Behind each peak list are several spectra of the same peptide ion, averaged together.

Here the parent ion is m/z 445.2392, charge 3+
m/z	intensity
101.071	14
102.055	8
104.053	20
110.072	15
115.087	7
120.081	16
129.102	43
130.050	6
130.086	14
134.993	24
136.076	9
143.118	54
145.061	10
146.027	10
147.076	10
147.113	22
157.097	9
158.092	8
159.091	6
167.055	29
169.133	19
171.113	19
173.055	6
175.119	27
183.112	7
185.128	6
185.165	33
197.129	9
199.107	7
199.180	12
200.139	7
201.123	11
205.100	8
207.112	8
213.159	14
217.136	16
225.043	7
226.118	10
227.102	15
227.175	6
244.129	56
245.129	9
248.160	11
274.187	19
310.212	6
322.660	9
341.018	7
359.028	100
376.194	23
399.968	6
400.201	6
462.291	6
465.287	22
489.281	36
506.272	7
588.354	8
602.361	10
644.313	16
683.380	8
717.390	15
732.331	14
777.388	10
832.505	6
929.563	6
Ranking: {"DGTMPEKLTLTK": "90%"}
Modifications: none | Chemical formula: C57H100N14O20S | Theoretical neutral mass: 1332.6959 Da | Bond coverage: 6 of 11 | Taxon: Escherichia coli
Interpreted peaks: y1 +K = 147.113; y2 +T = 248.160; y4 +TL = 462.291; y7 +EKL = 832.505; y8 +P = 929.563; y8^2+ = 465.287; b2 +DG = 173.055; y1-H2O = 129.102; y1-NH3 = 130.086; a2 = 145.061; imm(E) = 102.055; imm(M) = 104.053

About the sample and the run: Species of origin: Escherichia coli. Fragmentation by HCD.